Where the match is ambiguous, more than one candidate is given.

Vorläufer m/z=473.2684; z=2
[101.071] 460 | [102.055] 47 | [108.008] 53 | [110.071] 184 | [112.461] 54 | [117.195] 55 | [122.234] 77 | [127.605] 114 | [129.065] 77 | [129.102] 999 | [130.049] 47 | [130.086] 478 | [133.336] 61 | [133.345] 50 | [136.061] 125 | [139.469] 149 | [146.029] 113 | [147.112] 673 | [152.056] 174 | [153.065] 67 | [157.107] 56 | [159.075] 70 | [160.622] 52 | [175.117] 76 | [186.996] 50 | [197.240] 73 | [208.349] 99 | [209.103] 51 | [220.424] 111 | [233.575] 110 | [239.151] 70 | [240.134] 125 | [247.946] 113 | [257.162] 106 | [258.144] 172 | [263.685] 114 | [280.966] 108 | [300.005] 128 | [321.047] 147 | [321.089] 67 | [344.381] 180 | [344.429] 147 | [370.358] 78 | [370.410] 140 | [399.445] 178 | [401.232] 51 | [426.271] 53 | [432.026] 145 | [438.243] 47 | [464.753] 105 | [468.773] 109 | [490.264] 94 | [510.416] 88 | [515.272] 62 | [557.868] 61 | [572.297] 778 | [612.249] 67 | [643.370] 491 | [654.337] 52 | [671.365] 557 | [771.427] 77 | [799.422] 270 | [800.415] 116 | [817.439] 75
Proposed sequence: RMLNGVQK (very likely)
Modified residues: none
Molecular formula: C39H72N14O11S
Precursor error: -0.3 ppm
Explained intensity: 53%
Source protein: Glycerol-3-phosphate acyltransferase (plsB, P58130)
Specificity: one end was not made by the enzyme
Order not shown by the fragments: R1-L3
Peak labels:
101.071,immonium Q
129.102,y1-H2O
130.086,y1-NH3
147.112,y1
257.162,y2-H2O
258.144,b4²⁺
401.232,b3
464.753,precursor-NH3²⁺
515.272,b4
572.297,b5
643.370,a6
654.337,b6-NH3
671.365,b6
771.427,a7
799.422,b7

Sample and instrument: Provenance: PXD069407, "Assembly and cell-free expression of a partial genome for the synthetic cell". Sample details: material: cell-free expression reaction (PURE system); time: 16 h at 37 °C; extract: tryptic digest. The protease used was trypsin. Mass spectrometer used: Q Exactive.